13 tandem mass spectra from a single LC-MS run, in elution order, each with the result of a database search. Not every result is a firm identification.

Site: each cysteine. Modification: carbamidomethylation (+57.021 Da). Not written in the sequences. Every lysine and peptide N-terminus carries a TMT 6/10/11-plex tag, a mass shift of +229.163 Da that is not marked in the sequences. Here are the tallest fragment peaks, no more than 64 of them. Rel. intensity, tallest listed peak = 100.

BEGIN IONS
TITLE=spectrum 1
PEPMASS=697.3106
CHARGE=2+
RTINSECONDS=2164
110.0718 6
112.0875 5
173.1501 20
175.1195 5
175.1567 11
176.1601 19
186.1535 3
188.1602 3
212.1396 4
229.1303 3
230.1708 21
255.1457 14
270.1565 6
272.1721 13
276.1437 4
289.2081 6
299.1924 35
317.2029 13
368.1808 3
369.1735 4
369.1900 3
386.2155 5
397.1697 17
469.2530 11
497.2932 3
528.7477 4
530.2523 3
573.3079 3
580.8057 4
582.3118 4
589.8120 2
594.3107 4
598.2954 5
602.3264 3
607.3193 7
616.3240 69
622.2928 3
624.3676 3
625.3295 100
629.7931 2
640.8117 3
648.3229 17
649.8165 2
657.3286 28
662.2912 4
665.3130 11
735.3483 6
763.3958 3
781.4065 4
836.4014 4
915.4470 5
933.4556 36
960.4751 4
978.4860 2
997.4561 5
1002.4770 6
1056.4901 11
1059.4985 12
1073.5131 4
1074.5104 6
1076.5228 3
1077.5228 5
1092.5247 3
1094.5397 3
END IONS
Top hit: S(ph)PTHEM(ox)NPR
Reliability: confident
Monoisotopic mass: 1392.6060 Da
Measured neutral mass: 1392.607 Da
Residues the ladder does not order: P2-H4, E5-M6
Ion assignments: {"imm(H)": 110.0718, "imm(R-NH3)": 112.0875, "y1": 175.1195, "whole tag": 230.1708, "y2-NH3": 255.1457, "y2": 272.1721, "a1": 369.1735, "y3-NH3": 369.1900, "y3": 386.2155, "b1": 397.1697, "y4-CH4SO": 469.2530, "b3-H3PO4": 497.2932, "y5-CH4SO": 598.2954, "p-H3PO4^2": 648.3229, "y5": 662.2912, "p-CH4SO^2": 665.3130, "b5-H3PO4": 763.3958, "y7-CH4SO": 836.4014, "y8-CH4SO": 933.4556, "y8": 997.4561}

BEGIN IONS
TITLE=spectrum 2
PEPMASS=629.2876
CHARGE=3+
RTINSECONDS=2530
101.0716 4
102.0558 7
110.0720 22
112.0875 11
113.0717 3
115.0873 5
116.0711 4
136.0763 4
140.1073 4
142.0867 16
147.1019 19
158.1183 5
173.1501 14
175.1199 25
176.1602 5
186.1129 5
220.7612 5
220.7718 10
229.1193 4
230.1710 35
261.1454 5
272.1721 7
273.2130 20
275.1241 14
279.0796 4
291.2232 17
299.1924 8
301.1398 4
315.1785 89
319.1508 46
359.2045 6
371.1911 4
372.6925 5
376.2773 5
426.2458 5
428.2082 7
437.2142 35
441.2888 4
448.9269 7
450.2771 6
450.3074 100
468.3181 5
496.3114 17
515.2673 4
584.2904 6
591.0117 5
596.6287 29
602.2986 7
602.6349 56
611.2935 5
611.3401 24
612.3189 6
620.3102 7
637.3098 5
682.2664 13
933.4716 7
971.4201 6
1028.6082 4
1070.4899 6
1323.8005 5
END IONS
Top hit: S(ph)SESVVDEDGGRSPR
Reliability: likely
Lower-ranked matches: SS(ph)ESVVDEDGGRSPR, unlikely
Measured neutral mass: 1884.841 Da
Ion assignments for the first candidate: {"imm(E)": 102.0558, "imm(R-NH3)": 112.0875, "y1": 175.1199, "whole tag": 230.1710, "y2": 272.1721, "y6^2": 315.1785, "y3": 359.2045, "y7^2": 372.6925, "y8-H2O^2": 428.2082, "y8^2": 437.2142, "b3-H3PO4": 515.2673, "p-H3PO4^3": 596.6287, "b4-H3PO4": 602.2986, "y6-H2O": 611.3401, "y6-NH3": 612.3189, "y12^2": 637.3098, "b4-H2O": 682.2664, "y9-NH3": 971.4201, "y10-NH3": 1070.4899}

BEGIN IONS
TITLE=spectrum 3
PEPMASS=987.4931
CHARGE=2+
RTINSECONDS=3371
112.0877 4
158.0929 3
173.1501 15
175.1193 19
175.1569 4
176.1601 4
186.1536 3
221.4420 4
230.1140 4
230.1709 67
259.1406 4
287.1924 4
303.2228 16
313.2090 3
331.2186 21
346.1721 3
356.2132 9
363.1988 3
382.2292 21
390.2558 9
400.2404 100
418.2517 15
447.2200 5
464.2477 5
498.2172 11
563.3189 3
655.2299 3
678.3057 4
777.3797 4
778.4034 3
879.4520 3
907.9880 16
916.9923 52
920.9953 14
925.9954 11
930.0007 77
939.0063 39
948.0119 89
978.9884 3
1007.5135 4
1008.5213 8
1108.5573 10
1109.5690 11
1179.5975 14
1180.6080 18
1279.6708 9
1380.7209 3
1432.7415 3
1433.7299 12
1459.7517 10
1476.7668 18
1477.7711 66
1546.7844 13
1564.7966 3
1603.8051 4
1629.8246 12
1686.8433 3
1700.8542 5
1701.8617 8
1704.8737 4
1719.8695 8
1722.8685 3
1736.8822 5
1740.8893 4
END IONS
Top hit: TS(ph)PTVATQTGASVTSTR
Reliability: confident
Monoisotopic mass: 1972.9670 Da
Measured neutral mass: 1972.972 Da
Residues the ladder does not order: P3-V5, G10-S12, S15-T16
Ion assignments: {"imm(R-NH3)": 112.0877, "y1-NH3": 158.0929, "y1": 175.1193, "int. TGA": 230.1140, "whole tag": 230.1709, "y2-NH3": 259.1406, "a1": 303.2228, "b1": 331.2186, "y3-NH3": 346.1721, "y3": 363.1988, "b2-H3PO4": 400.2404, "y4-NH3": 447.2200, "y4": 464.2477, "b2": 498.2172, "y5": 563.3189, "b4-H2O": 678.3057, "b5-H2O": 777.3797, "y8": 778.4034, "y9": 879.4520, "y10": 1007.5135, "y11": 1108.5573, "y11 M+1": 1109.5690, "y12": 1179.5975, "y12 M+1": 1180.6080, "y15-NH3": 1459.7517, "y15": 1476.7668}

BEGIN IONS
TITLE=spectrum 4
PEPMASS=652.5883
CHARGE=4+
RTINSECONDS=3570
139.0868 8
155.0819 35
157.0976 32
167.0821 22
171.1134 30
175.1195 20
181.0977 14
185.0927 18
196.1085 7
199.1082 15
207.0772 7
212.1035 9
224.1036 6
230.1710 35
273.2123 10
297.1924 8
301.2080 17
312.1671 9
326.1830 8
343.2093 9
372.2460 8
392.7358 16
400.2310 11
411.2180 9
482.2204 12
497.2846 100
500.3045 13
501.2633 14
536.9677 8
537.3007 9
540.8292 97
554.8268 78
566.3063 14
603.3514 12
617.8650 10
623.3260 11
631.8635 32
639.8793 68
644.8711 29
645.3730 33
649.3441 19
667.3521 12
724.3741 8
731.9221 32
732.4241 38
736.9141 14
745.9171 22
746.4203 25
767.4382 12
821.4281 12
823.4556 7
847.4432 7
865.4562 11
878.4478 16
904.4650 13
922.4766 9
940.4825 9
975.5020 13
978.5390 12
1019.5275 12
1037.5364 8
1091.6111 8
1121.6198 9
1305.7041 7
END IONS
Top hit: AAQGARPGGLPTPSPGPTTS(ph)PGPAR
Reliability: probable
Monoisotopic mass: 2606.3169 Da
Measured neutral mass: 2606.324 Da
Residues the ladder does not order: G4-R6, P7-L10, T12-S14, P15-G16, P17-S20, P23-A24
Ion assignments: {"int. PG": 155.0819, "int. PS-CO": 157.0976, "int. PS-H2O": 167.0821, "int. GL": 171.1134, "y1": 175.1195, "int. PT-H2O": 181.0977, "int. PS": 185.0927, "int. PT": 199.1082, "int. PGG": 212.1035, "whole tag": 230.1710, "a1": 273.2123, "b1": 301.2080, "y3-NH3": 326.1830, "y3": 343.2093, "b2": 372.2460, "b6^2": 392.7358, "y4": 400.2310, "y9^2": 482.2204, "y5": 497.2846, "b3": 500.3045, "b10^2": 554.8268, "y6-H3PO4": 566.3063, "b11^2": 603.3514, "b12-H2O^2": 644.8711, "b12-H2O^2 M+1": 645.3730, "y7-H3PO4": 667.3521, "b14-H2O^2": 736.9141, "b14^2": 745.9171, "b14^2 M+1": 746.4203, "b6-NH3": 767.4382, "y9-H3PO4": 865.4562, "y10-H3PO4": 922.4766, "b9-NH3": 978.5390, "y11-H3PO4": 1019.5275, "b10-NH3": 1091.6111}

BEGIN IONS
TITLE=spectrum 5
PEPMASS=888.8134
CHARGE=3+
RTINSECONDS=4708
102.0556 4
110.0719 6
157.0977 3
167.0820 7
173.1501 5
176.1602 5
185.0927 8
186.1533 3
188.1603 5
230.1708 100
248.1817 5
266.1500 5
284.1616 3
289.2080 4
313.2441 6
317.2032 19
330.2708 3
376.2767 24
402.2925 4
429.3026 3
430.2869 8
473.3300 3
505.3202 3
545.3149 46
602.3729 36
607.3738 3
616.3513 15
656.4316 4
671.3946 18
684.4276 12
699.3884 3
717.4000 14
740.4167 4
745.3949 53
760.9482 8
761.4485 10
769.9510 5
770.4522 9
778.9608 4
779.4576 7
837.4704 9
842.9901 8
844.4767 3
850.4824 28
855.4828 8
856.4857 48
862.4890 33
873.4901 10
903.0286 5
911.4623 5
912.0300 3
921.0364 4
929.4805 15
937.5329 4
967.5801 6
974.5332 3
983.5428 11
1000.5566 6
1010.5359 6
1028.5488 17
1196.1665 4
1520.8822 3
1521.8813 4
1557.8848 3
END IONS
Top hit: SLDAEPSVPSAAKPSS(ph)PEK
Reliability: probable
Monoisotopic mass: 2663.4028 Da
Measured neutral mass: 2663.418 Da
Residues the ladder does not order: P6-S7, P9-K13, P14-S16
Ion assignments: {"imm(E)": 102.0556, "int. PS-CO": 157.0977, "int. PS-H2O": 167.0820, "int. PS": 185.0927, "whole tag": 230.1708, "int. PSV-H2O": 266.1500, "int. PSV": 284.1616, "a1": 289.2080, "b1": 317.2032, "y1": 376.2767, "a2": 402.2925, "int. AK": 429.3026, "b2": 430.2869, "y2": 505.3202, "b3": 545.3149, "y3": 602.3729, "b4": 616.3513, "y4-H3PO4": 671.3946, "int. PSAAK": 684.4276, "a5": 717.4000, "b5": 745.3949, "y11-H3PO4^2": 769.9510, "y11-H3PO4^2 M+1": 770.4522, "y6-H3PO4": 855.4828, "b13^2": 856.4857, "b7-H2O": 911.4623, "b7": 929.4805, "a8": 1000.5566, "b8-H2O": 1010.5359, "b8": 1028.5488}

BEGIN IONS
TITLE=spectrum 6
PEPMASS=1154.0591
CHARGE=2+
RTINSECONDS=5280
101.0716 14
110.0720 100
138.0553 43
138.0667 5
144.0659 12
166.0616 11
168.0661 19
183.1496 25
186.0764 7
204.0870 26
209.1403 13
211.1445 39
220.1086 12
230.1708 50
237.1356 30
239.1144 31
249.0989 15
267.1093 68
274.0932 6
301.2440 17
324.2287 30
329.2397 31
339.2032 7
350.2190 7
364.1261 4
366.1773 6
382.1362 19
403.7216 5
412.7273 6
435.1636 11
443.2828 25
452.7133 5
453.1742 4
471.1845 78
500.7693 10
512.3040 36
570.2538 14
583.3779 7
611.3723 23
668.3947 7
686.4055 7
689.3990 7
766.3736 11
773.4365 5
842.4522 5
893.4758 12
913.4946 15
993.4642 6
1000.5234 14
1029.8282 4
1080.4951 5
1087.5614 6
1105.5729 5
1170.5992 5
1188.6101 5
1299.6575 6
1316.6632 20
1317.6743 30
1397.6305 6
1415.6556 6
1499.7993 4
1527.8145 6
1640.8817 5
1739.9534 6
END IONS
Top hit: VNS(ph)VGSSASSTQPLLVHEDA
Reliability: confident
Monoisotopic mass: 2306.0994 Da
Measured neutral mass: 2306.104 Da
Residues the ladder does not order: S3-G5, S6-Q12, P13-L15, H17-A20
Ion assignments: {"imm(Q)": 101.0716, "imm(H)": 110.0720, "int. PL-CO": 183.1496, "int. VH-CO": 209.1403, "int. PL": 211.1445, "whole tag": 230.1708, "int. VH": 237.1356, "int. HE-CO": 239.1144, "int. HE-H2O": 249.0989, "int. HE": 267.1093, "a1": 301.2440, "int. PLL": 324.2287, "b1": 329.2397, "int. QPL": 339.2032, "int. LVH": 350.2190, "int. HED-H2O": 364.1261, "int. VHE": 366.1773, "int. HED": 382.1362, "b2": 443.2828, "y4-H2O": 453.1742, "y4": 471.1845, "b3-H3PO4": 512.3040, "y5": 570.2538, "b4-H3PO4": 611.3723, "b5-H3PO4": 668.3947, "int. PLLVHE": 689.3990, "b5": 766.3736, "b7-H3PO4": 842.4522, "y8": 893.4758, "b8-H3PO4": 913.4946, "b8-H2O": 993.4642, "b9-H3PO4": 1000.5234, "b9-H2O": 1080.4951, "b10-H3PO4": 1087.5614, "b11-H3PO4": 1188.6101, "b12-H3PO4": 1316.6632, "b12-H3PO4 M+1": 1317.6743, "b12-NH3": 1397.6305}

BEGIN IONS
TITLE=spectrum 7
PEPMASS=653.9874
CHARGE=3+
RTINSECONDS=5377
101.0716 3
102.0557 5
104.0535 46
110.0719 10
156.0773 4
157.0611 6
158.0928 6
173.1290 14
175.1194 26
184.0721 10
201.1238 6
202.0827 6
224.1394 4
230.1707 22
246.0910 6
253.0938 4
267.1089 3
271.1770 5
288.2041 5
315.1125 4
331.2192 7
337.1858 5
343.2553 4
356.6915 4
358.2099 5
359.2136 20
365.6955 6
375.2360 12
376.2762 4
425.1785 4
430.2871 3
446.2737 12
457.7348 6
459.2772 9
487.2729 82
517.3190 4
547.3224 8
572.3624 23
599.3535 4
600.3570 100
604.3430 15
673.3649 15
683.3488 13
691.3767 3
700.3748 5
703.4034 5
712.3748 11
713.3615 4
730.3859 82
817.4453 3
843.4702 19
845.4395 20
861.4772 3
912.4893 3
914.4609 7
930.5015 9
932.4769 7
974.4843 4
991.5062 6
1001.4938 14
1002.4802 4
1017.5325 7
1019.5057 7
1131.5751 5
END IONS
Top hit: EQLMNSSLGS(ph)GTASLR
Reliability: confident
Monoisotopic mass: 1958.9335 Da
Measured neutral mass: 1958.940 Da
Residues the ladder does not order: M4-N5, L8-S10
Ion assignments: {"imm(Q)": 101.0716, "imm(E)": 102.0557, "imm(M)": 104.0535, "y1-NH3": 158.0928, "int. SL-CO": 173.1290, "y1": 175.1194, "int. NS-H2O": 184.0721, "int. SL": 201.1238, "int. NS": 202.0827, "whole tag": 230.1707, "int. MN": 246.0910, "y2-NH3": 271.1770, "y2": 288.2041, "a1": 331.2192, "y7-H3PO4^2": 337.1858, "y3-NH3": 358.2099, "b1": 359.2136, "y8-H3PO4^2": 365.6955, "y3": 375.2360, "y4": 446.2737, "a2": 459.2772, "b2": 487.2729, "y5": 547.3224, "a3": 572.3624, "b3": 600.3570, "y6": 604.3430, "y7-H3PO4": 673.3649, "y8-H3PO4": 730.3859, "a5": 817.4453, "y9-H3PO4": 843.4702, "b5": 845.4395, "b6-H2O": 914.4609, "y10-H3PO4": 930.5015, "b6": 932.4769, "a7": 991.5062, "b7-H2O": 1001.4938, "b7-NH3": 1002.4802, "y11-H3PO4": 1017.5325, "b7": 1019.5057, "y12-H3PO4": 1131.5751}

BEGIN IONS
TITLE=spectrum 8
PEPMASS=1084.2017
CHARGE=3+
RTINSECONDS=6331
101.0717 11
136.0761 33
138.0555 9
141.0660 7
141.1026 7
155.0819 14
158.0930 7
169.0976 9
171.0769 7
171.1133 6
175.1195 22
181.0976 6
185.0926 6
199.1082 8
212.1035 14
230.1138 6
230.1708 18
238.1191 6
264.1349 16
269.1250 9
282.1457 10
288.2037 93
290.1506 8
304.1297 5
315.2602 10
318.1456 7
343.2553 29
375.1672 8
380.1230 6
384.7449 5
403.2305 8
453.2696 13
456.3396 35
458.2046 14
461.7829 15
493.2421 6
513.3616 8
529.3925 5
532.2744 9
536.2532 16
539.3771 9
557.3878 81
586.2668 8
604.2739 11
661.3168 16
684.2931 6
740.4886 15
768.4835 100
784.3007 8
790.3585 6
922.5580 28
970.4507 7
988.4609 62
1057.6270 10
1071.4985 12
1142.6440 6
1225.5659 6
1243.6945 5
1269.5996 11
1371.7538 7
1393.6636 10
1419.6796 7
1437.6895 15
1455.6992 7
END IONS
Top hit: LLTPNPGYGTQVGTSPAPTT(ph)PTEEEDLR
Reliability: probable
Monoisotopic mass: 3249.5645 Da
Measured neutral mass: 3249.583 Da
Residues the ladder does not order: P4-N5, P6-G7, Y8-G9, V12-A17, P18-T20, P21-T22
Ion assignments: {"imm(Q)": 101.0717, "imm(Y)": 136.0761, "int. PA-CO": 141.1026, "int. PG": 155.0819, "y1-NH3": 158.0930, "int. PA": 169.0976, "int. TP-CO": 171.1133, "y1": 175.1195, "int. TP-H2O": 181.0976, "int. SP": 185.0926, "int. TP": 199.1082, "int. PN": 212.1035, "int. TQ": 230.1138, "whole tag": 230.1708, "int. NPG": 269.1250, "y2": 288.2037, "a1": 315.2602, "int. PGY": 318.1456, "b1": 343.2553, "int. PGYG": 375.1672, "int. PTT(ph)": 380.1230, "y3": 403.2305, "b2": 456.3396, "a3": 529.3925, "y4": 532.2744, "y9-H3PO4^2": 536.2532, "b3-H2O": 539.3771, "b3": 557.3878, "int. PNPGYG": 586.2668, "int. PGYGTQ": 604.2739, "y5": 661.3168, "y11^2": 684.2931, "a5": 740.4886, "b5": 768.4835, "y6": 790.3585, "b7": 922.5580, "y8-H2O": 970.4507, "y8": 988.4609, "y9-H3PO4": 1071.4985, "b9": 1142.6440, "b10": 1243.6945, "y11-H3PO4": 1269.5996, "b11": 1371.7538, "y13-H3PO4": 1437.6895}

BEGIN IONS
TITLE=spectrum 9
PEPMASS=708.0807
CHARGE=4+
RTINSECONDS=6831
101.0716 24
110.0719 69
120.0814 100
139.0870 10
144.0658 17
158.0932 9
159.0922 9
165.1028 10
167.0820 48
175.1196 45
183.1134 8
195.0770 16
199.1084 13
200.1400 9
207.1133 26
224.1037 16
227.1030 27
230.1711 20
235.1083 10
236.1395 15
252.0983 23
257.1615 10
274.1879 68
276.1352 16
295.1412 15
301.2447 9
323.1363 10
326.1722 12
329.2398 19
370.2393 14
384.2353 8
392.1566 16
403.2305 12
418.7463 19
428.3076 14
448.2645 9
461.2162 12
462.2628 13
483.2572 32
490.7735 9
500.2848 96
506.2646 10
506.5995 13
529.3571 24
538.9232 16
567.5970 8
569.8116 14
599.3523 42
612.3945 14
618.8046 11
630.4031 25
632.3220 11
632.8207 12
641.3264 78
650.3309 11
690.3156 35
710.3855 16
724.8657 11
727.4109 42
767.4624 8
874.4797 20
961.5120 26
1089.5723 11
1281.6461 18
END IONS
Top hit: VVTTHS(ph)SGWDPS(ph)PGASFQVPEVR
Reliability: probable
Lower-ranked matches: VVTTHSS(ph)GWDPS(ph)PGASFQVPEVR, unlikely
Monoisotopic mass: 2828.2775 Da
Measured neutral mass: 2828.294 Da
Residues the ladder does not order: S6-D10, P11-P13, G14-A15
Ion assignments for the first candidate: {"imm(Q)": 101.0716, "imm(H)": 110.0719, "imm(F)": 120.0814, "y1-NH3": 158.0932, "imm(W)": 159.0922, "y1": 175.1196, "int. PE-CO": 199.1084, "int. SF-CO": 207.1133, "int. PE": 227.1030, "whole tag": 230.1711, "int. SF": 235.1083, "y2-NH3": 257.1615, "y2": 274.1879, "int. FQ": 276.1352, "a1": 301.2447, "int. VPE": 326.1722, "b1": 329.2398, "b5^2": 384.2353, "y3": 403.2305, "b6-H3PO4^2": 418.7463, "b2": 428.3076, "b7-H3PO4^2": 462.2628, "y4-NH3": 483.2572, "b8-H3PO4^2": 490.7735, "y4": 500.2848, "b3": 529.3571, "y5": 599.3523, "b4-H2O": 612.3945, "b4": 630.4031, "b10-H3PO4^2": 641.3264, "b10^2": 690.3156, "y6-NH3": 710.3855, "y6": 727.4109, "b5": 767.4624, "y7": 874.4797, "y8": 961.5120, "y10": 1089.5723, "b10-H3PO4": 1281.6461}

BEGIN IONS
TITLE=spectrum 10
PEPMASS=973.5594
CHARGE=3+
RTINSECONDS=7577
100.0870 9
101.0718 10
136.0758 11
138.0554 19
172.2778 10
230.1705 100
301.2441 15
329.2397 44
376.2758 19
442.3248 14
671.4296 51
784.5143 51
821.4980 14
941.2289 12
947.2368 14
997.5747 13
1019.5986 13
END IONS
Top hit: VITQIPGATS(ph)PGKVETPSLQK
Reliability: likely
Lower-ranked matches: VITQIPGAT(ph)SPGKVETPSLQK, unlikely; VITQIPGATSPGKVETPS(ph)LQK, unlikely
Measured neutral mass: 2917.656 Da
Ion assignments for the first candidate: {"imm(Q)": 101.0718, "whole tag": 230.1705, "a1": 301.2441, "b1": 329.2397, "y1": 376.2758, "b2": 442.3248, "b4": 671.4296, "b5": 784.5143, "y11^2": 821.4980}

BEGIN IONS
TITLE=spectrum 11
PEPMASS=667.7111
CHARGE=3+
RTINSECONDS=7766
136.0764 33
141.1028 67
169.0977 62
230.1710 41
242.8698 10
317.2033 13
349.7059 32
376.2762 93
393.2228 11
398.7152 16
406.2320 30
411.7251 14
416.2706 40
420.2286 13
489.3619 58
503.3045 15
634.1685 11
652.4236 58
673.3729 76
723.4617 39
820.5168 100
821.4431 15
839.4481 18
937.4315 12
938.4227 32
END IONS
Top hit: SVSTS(ph)PSILPAYLK
Reliability: likely
Lower-ranked matches: SVST(ph)SPSILPAYLK, unlikely
Measured neutral mass: 2000.111 Da
Ion assignments for the first candidate: {"imm(Y)": 136.0764, "int. PA-CO": 141.1028, "int. PA": 169.0977, "whole tag": 230.1710, "b1": 317.2033, "y1": 376.2762, "b2": 416.2706, "y2": 489.3619, "b3": 503.3045, "y3": 652.4236, "b5-H3PO4": 673.3729, "y4": 723.4617, "y5": 820.5168, "b7-H2O": 937.4315}

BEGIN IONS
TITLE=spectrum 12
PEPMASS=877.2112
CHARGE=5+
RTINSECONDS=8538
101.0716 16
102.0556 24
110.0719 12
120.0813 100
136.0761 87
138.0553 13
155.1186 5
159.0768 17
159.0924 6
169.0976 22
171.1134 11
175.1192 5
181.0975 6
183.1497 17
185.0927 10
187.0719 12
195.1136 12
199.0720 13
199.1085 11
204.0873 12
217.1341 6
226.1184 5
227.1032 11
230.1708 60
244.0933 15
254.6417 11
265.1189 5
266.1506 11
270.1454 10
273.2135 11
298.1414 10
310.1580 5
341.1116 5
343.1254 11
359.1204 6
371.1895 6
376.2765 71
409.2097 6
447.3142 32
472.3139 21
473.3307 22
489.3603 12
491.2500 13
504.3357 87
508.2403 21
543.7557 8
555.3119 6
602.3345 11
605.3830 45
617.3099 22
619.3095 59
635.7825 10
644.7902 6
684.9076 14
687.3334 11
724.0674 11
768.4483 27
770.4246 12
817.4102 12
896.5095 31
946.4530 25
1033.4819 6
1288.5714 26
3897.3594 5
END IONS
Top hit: NM(ox)QPTES(ph)ADSLVEYGEGDQSIFNEDGSFIGAYTGAK
Reliability: likely
Lower-ranked matches: NM(ox)QPTESADS(ph)LVEYGEGDQSIFNEDGSFIGAYTGAK, unlikely
Measured neutral mass: 4381.020 Da
Ion assignments for the first candidate: {"imm(Q)": 101.0716, "imm(E)": 102.0556, "imm(F)": 120.0813, "imm(Y)": 136.0761, "int. TG": 159.0768, "int. IG": 171.1134, "int. PT-H2O": 181.0975, "int. AD": 187.0719, "int. PT": 199.1085, "int. QP": 226.1184, "whole tag": 230.1708, "int. DQ": 244.0933, "int. YT": 265.1189, "int. NED-H2O": 341.1116, "int. NED": 359.1204, "y1": 376.2765, "y2": 447.3142, "b2": 491.2500, "y3": 504.3357, "b3-CH4SO": 555.3119, "y4": 605.3830, "b3": 619.3095, "y5": 768.4483, "b5": 817.4102, "y7": 896.5095, "b6": 946.4530, "b10-H3PO4": 1288.5714}

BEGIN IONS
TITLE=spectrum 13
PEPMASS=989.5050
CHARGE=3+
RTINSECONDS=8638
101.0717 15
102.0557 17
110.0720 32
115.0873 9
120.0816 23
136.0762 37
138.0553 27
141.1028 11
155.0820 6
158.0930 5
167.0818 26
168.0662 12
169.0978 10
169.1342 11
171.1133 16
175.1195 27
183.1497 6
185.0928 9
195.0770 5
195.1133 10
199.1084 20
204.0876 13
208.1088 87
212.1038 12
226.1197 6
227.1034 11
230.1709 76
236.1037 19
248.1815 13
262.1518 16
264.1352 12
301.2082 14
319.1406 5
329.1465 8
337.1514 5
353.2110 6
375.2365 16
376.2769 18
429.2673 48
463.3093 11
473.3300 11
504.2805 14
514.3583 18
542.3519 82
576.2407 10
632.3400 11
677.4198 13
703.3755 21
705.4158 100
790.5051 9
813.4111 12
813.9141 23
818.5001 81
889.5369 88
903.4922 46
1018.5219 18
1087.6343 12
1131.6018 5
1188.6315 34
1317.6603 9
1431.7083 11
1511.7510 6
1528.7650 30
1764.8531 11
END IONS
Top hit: AQLYLAPTSS(ph)PPNEGLDSLAQELSR
Reliability: probable
Lower-ranked matches: AQLYLAPTS(ph)SPPNEGLDSLAQELSR, unlikely
Monoisotopic mass: 2965.4637 Da
Measured neutral mass: 2965.493 Da
Residues the ladder does not order: P7-T8, S9-S10, S18-L19
Ion assignments for the first candidate: {"imm(Q)": 101.0717, "imm(E)": 102.0557, "imm(Y)": 136.0762, "int. AP-CO": 141.1028, "y1-NH3": 158.0930, "int. AP": 169.0978, "int. GL": 171.1133, "y1": 175.1195, "int. PP": 195.1133, "int. PT": 199.1084, "int. PN": 212.1038, "whole tag": 230.1709, "y2": 262.1518, "b1": 301.2082, "int. AQE": 329.1465, "y3": 375.2365, "b2": 429.2673, "y4": 504.2805, "a3": 514.3583, "b3": 542.3519, "y5": 632.3400, "a4": 677.4198, "y6": 703.3755, "b4": 705.4158, "a5": 790.5051, "y15^2": 813.4111, "y15^2 M+1": 813.9141, "b5": 818.5001, "b6": 889.5369, "y8": 903.4922, "y9": 1018.5219, "b8": 1087.6343, "y10": 1131.6018, "y11": 1188.6315, "y12": 1317.6603, "y13": 1431.7083, "y14-NH3": 1511.7510, "y14": 1528.7650}

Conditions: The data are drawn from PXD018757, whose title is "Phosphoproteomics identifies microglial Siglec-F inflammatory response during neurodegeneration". Organism of origin: Mus musculus. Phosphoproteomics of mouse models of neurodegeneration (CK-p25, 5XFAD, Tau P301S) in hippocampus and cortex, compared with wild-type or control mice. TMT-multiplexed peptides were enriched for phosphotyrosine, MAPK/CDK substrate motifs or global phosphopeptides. Urea lysis, trypsin digestion, TMT 6/10-plex labelling, pTyr IP plus IMAC, pSer/pThr motif IP, high-pH fractionation, Fe-NTA; nanoLC-MS/MS on Q Exactive Plus/HF-X Orbitrap, HCD. Experimental condition: method: TMT labelled, phosphopeptide enrichment, LC-MS/MS. The sample was digested using trypsin. Fragmentation technique: HCD.